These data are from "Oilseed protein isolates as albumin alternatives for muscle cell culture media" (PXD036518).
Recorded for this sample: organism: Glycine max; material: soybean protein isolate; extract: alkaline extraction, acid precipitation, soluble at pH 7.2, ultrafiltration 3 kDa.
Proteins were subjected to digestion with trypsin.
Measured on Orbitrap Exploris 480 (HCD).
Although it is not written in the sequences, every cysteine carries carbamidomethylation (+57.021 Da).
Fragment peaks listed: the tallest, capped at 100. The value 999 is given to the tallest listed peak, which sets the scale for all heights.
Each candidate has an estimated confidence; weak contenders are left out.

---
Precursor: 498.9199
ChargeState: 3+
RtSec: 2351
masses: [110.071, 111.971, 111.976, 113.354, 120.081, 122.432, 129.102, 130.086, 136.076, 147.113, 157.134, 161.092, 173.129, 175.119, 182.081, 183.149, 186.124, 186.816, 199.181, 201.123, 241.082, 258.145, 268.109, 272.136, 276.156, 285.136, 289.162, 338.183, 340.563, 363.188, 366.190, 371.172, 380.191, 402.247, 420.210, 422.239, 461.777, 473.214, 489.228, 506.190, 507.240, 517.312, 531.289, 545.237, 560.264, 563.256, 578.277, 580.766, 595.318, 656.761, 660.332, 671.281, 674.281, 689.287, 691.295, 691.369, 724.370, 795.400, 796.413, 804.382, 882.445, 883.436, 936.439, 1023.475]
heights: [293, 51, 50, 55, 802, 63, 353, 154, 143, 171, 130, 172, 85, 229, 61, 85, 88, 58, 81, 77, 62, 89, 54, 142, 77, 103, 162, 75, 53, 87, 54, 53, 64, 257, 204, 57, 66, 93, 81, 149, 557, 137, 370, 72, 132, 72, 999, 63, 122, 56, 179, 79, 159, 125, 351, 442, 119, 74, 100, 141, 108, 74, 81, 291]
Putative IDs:
  GKDFNELLASGSEK - about even
  GKDFNELIASGSEK - about even
The sequence fits with Ile and with Leu.
Identified fragments (first sequence): 120.081 is imm(F); 129.102 is y1-H2O+; 130.086 is y1-NH3+; 147.113 is y1+; 186.124 is b2+; 258.145 is y2-H2O+; 276.156 is y2+; 363.188 is y3+; 420.210 is y4+; 489.228 is y5-H2O+; 506.190 is internal-DFNE; 507.240 is y5+; 545.237 is b5-NH3+; 560.264 is y6-H2O+; 578.277 is y6+; 674.281 is b6-NH3+; 691.295 is b6+; 691.369 is y7+; 804.382 is b7+